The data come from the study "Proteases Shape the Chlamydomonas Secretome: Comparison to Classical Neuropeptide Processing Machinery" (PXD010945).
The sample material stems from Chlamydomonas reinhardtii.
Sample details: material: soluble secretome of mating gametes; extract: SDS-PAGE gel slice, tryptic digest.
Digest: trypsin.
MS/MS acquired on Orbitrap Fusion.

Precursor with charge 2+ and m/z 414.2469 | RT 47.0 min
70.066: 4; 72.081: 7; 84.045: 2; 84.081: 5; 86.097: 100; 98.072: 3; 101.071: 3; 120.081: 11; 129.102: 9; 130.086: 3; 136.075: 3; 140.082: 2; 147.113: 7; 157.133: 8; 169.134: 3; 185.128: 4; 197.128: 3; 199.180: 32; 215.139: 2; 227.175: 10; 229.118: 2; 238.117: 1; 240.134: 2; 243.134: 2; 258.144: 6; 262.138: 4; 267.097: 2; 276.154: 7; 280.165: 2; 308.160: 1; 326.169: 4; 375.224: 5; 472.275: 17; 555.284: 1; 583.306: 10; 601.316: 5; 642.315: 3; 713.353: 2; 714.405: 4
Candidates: {"LLEPVEK": "secure"}
PTMs: none | Formula: C38H66N8O12 | Calculated monoisotopic mass: 826.4800 Da | Bond coverage: 6 of 6 | From protein: Uncharacterized protein (CHLRE_16g688550v5, A8JBA7) | Location: 136-142
Peak identities:
70.066: 4 P immonium; 72.081: 7 V immonium; 84.045: 2 E-H2O immonium; 84.081: 5 K-NH3 immonium; 86.097: 100 L/I immonium; 98.072: 3 unknown; 101.071: 3 unknown; 120.081: 11 unknown; 129.102: 9 y1-H2O; 130.086: 3 y1-NH3; 136.075: 3 unknown; 140.082: 2 unknown; 147.113: 7 y1; 157.133: 8 unknown; 169.134: 3 internal-PV-CO; 185.128: 4 unknown; 197.128: 3 internal-PV; 199.180: 32 a2; 215.139: 2 internal-LE-CO; 227.175: 10 b2; 229.118: 2 internal-VE; 238.117: 1 unknown; 240.134: 2 unknown; 243.134: 2 internal-LE; 258.144: 6 y2-H2O; 262.138: 4 unknown; 267.097: 2 unknown; 276.154: 7 y2; 280.165: 2 unknown; 308.160: 1 internal-EPV-H2O; 326.169: 4 internal-EPV; 375.224: 5 y3; 472.275: 17 y4; 555.284: 1 unknown; 583.306: 10 y5-H2O; 601.316: 5 y5; 642.315: 3 unknown; 713.353: 2 unknown; 714.405: 4 y6